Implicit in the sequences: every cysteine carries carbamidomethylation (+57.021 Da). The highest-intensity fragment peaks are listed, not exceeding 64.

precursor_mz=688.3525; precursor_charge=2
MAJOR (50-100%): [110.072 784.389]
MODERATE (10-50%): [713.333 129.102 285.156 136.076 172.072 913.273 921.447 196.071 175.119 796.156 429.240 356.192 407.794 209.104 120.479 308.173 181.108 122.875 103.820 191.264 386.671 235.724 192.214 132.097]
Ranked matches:
- LGNAVHAMIMYR - good
Calculated monoisotopic mass: 1374.6900 Da; Intensity explained: 54%; Bonds covered: 5 of 11; Protein match: Carnitine O-palmitoyltransferase 1, muscle isoform (Cpt1b, Q924X2); Neutral mass: 1374.690 Da
Peak assignments: y1 175.12 | y6 784.39 | y7 921.45 | b3 285.16 | b4 356.19 | int. GN 172.07 | int. HA-CO 181.11 | int. HA 209.10 | int. AVH 308.17 | Imm-H 110.07 | Imm-Y 136.08

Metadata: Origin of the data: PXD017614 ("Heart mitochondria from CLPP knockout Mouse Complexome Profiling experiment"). The sample originates from Mus musculus. Experimental condition: material: heart mitochondria; extract: digitonin, BN-PAGE gel slices. Digestion protease: trypsin. Spectrometer: Q Exactive. Fragment m/z values are singly charged equivalents where a charge could be assigned, and as recorded otherwise.